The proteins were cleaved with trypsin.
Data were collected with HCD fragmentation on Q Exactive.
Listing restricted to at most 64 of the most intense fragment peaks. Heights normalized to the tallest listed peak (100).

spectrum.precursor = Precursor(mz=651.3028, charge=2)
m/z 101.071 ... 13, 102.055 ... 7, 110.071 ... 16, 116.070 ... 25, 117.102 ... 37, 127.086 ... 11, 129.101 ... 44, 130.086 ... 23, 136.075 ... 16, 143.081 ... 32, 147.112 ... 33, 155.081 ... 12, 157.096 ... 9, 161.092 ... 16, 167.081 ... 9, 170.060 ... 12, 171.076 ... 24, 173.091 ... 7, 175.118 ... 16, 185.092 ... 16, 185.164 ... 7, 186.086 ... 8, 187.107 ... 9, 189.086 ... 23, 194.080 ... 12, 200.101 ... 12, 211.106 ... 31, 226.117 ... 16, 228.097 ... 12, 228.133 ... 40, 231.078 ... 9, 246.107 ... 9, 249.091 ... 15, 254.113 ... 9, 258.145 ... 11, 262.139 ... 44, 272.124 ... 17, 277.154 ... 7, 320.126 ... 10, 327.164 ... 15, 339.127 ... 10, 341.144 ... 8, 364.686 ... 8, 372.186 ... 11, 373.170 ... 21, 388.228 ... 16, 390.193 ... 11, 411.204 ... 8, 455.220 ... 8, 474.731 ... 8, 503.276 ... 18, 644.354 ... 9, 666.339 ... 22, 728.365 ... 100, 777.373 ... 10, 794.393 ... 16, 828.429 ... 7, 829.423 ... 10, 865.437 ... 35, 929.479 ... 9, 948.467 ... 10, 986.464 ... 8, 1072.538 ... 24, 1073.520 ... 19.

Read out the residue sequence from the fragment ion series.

From precursor m/z 651.3028 and charge 2+, the neutral mass comes to 1300.591 Da.

In the y series, reading runs from the C-terminus and begins at water plus a proton (19.018):
y1 147.112: +128.094 = K
y2 262.139: +115.027 = D
y3 390.193: +128.054 = Q
y4 503.276: +113.083 = L/I
y5 666.339: +163.063 = Y
y6 794.393: +128.054 = Q
y7 865.437: +71.044 = A
MH+ exceeds the last y ion by 436.16, corresponding to an unassigned stretch

So far the sequence reads <436.16>AQYLQDK, with masses in place of the unread parts. Each L may be isoleucine.

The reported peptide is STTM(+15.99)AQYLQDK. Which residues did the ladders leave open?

The gap of 436.16 is STTM(+15.99), calculated 436.163.
Calculated mass 1300.597 Da; observed 1300.591 Da.

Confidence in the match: 99%
Peak identities: 129.101 [y_1-H2O], 262.139 [y_2], 865.437 [y_7], 147.112 [y_1], 171.076 [b_2-H2O], 189.086 [b_2], 130.086 [y_1-NH3], 666.339 [y_5], 373.170 [y_3-NH3], 503.276 [y_4], 272.124 [b_3-H2O], 794.393 [y_6], 136.075 [imm. Y], 161.092 [a_2], 101.071 [imm. Q], 372.186 [y_3-H2O], 390.193 [y_3], 320.126 [internal TM(+15.99)A], 777.373 [y_6-NH3], 948.467 [y_8-CH4SO]